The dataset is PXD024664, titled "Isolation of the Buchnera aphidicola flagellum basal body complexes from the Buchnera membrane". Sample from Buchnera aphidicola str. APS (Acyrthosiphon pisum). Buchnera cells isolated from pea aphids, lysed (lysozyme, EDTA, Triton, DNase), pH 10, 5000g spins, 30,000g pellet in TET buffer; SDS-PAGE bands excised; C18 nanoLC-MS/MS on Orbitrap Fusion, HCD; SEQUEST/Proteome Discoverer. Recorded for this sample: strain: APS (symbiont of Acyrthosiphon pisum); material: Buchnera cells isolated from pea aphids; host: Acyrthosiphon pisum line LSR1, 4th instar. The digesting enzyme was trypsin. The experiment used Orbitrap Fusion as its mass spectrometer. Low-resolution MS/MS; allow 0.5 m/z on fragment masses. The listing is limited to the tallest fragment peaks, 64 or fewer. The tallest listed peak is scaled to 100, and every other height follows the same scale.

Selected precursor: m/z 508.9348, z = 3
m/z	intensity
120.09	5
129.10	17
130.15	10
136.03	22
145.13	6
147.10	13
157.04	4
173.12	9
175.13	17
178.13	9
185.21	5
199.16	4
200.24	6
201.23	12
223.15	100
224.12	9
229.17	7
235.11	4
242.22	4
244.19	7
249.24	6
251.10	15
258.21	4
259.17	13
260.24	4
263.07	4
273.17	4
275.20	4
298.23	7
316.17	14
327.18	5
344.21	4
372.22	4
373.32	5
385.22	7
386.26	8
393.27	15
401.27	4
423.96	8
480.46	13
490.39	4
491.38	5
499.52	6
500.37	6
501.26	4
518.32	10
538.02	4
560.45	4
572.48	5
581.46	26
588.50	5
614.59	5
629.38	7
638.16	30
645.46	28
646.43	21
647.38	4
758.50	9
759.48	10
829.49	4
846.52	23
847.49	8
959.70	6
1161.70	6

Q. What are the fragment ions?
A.
129.10 y(1)-18
136.03 immonium Y
147.10 y(1)
223.15 a(2)
251.10 b(2)
258.21 y(2)-17
275.20 y(2)
386.26 y(3)-18
423.96 y(7)^2
480.46 y(8)^2
518.32 y(4)
538.02 y(9)^2
581.46 y(10)^2
638.16 y(11)^2
646.43 y(5)
647.38 y(5)+i
759.48 y(6)
829.49 y(7)-17
846.52 y(7)
847.49 y(7)+i
959.70 y(8)
1161.70 y(10)

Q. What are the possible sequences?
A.
* SYISDISIKNEQK, probability 0.99